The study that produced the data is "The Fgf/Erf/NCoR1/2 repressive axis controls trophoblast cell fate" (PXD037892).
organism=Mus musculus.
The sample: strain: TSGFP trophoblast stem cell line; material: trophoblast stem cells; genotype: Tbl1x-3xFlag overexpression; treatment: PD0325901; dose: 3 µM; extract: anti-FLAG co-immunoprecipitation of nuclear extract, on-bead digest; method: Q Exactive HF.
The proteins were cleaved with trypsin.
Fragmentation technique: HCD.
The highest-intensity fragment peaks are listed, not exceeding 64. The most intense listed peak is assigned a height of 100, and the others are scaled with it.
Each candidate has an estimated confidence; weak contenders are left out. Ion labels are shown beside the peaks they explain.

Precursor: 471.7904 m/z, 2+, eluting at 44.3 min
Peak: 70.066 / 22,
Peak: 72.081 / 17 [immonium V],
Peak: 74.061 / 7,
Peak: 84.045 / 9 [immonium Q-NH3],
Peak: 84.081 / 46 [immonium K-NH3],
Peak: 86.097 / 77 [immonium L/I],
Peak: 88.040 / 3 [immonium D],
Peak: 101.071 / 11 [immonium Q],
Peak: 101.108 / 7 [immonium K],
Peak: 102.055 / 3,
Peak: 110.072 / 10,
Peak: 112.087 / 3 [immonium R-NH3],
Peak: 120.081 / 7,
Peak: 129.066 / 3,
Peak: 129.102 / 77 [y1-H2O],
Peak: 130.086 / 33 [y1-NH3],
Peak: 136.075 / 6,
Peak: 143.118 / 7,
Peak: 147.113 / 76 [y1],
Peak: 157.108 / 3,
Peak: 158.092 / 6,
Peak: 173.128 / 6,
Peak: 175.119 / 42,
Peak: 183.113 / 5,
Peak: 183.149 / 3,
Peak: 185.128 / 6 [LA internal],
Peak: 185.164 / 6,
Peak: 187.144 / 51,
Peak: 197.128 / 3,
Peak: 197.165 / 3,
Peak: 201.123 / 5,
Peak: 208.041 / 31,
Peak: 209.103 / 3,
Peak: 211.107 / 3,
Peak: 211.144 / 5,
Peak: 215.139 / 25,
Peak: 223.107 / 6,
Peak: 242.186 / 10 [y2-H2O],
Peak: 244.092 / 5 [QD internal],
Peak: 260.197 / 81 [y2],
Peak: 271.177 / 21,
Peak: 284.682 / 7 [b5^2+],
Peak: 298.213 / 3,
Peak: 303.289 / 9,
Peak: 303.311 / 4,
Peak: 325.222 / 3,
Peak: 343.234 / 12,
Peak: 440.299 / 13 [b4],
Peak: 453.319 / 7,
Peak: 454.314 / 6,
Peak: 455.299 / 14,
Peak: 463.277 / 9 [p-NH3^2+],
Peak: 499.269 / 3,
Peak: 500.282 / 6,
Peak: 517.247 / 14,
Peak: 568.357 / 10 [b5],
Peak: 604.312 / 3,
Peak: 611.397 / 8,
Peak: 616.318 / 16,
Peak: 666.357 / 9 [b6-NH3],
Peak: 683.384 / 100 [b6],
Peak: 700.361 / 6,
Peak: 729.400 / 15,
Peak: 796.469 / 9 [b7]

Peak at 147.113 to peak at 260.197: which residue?
Gap 113.084: leucine or isoleucine (L/I), residue mass 113.084.

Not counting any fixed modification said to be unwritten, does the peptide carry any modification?
No, none to report.

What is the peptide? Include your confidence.
RLAVQDLK
P(correct): 0.90
Alternatives: none found